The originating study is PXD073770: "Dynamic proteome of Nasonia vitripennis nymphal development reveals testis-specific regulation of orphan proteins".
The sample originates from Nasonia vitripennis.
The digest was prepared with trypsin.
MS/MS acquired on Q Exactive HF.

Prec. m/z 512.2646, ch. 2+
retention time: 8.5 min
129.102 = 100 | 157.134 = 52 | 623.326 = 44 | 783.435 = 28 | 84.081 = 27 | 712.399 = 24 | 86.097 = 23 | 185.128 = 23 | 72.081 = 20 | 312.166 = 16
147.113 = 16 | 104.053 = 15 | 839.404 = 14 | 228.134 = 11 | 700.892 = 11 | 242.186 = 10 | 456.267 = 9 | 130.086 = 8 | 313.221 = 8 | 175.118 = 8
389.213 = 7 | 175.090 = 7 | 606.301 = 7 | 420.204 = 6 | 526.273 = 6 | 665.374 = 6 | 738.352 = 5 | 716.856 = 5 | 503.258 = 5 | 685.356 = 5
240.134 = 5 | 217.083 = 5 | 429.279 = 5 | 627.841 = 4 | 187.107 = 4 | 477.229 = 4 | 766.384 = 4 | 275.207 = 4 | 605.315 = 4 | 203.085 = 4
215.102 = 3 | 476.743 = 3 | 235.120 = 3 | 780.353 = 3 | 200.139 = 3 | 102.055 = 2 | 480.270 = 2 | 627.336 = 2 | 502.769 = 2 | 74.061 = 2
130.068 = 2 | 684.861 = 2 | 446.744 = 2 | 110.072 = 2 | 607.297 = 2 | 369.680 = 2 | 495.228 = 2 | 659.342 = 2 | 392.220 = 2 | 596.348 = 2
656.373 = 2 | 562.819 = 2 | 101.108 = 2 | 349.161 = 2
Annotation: y(1) 147.11 | y(3) 389.21 | y(4) 526.27 | y(5) 623.33 | y(5)++ 312.17 | y(6) 738.35 | y(6)++ 369.68 | y(7) 839.40 | y(7)++ 420.20 | y(8)++ 476.74 | b(2) 185.13 | y(1)-H2O 129.10 | y(1)-NH3 130.09 | y(5)-NH3 606.30 | a(2) 157.13 | prec-H2O++ 503.26 | int PHN 349.16 | immonium T 74.06 | immonium K-NH3 84.08 | immonium L/I 86.10 | immonium K 101.11 | immonium H 110.07
Rank 1: ALTDPHNQK
Probability correct: 99%
Mods: none
Precursor mass error: +0.1 ppm
Bond coverage: 7 of 8
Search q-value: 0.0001
Protein match: (S)-3-amino-2-methylpropionate transaminase (A0A7M7LMN5)
Position in protein: 104-112
Residues the ladder does not order: N7-Q8
Further peaks fit a co-eluting peptide: IKAPADKGPK (2+, m/z 512.81): b(2) 242.19 | b(3) 313.22 | y(4) 429.28 | y(7) 712.40 | y(8) 783.44